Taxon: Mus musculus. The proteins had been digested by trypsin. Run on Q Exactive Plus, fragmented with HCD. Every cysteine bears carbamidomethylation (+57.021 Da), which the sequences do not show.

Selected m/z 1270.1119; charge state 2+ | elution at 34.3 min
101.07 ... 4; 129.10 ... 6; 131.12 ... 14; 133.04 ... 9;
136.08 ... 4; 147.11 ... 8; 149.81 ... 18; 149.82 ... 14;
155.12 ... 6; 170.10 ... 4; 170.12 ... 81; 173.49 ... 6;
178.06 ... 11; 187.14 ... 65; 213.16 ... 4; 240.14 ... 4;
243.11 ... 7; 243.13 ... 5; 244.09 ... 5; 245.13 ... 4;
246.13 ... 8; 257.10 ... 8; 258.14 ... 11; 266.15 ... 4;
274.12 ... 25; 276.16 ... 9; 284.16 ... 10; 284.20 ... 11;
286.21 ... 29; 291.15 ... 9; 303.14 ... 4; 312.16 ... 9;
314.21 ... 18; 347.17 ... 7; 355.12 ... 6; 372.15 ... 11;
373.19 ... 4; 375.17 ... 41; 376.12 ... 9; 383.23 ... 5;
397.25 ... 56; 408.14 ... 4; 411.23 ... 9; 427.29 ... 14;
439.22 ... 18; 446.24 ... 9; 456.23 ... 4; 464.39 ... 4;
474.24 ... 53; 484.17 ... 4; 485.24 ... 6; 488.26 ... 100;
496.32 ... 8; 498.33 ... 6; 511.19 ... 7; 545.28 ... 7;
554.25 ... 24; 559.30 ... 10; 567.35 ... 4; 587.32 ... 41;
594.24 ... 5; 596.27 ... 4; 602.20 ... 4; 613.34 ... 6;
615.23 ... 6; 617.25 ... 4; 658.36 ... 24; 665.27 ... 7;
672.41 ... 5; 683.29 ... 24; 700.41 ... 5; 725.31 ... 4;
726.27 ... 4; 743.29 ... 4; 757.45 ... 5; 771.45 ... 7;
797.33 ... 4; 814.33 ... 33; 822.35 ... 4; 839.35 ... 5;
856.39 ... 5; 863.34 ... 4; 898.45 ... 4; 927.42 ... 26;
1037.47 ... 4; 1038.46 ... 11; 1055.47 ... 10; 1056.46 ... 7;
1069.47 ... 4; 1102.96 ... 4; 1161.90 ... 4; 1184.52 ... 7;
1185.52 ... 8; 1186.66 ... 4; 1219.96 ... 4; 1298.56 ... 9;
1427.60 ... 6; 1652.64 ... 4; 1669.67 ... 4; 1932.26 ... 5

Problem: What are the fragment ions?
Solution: 147.11 y(1) +K | 276.16 y(2) +E | 439.22 y(3) +Y | 554.25 y(4) +D | 683.29 y(5) +E | 814.33 y(6) +M | 927.42 y(7) +L | 1055.47 y(8) +Q | 1184.52 y(9) +E | 1298.56 y(10) +N | 1427.60 y(11) +E | 274.12 b(2) +IC | 488.26 b(3) +K(+86.04) | 587.32 b(4) +V | 700.41 b(5) +L | 771.45 b(6) +A | 129.10 y(1)-H2O | 258.14 y(2)-H2O | 665.27 y(5)-H2O | 1037.47 y(8)-H2O | 246.13 a(2) | 284.20 internal-VLA | 372.15 internal-NQE | 373.19 internal-QLM | 376.12 internal-MED | 408.14 internal-EDY | 427.29 internal-K(+86.04)VL | 474.24 internal-CK(+86.04)V | 485.24 internal-NEQL | 498.33 internal-K(+86.04)VLA | 101.07 immonium Q | 133.04 immonium C(cam) | 136.08 immonium Y | 1185.52 y(9) isotope

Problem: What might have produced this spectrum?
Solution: ICK(+86.04)VLAVNQENEQLMEDYEK
Match probability: 0.90
Also possible: none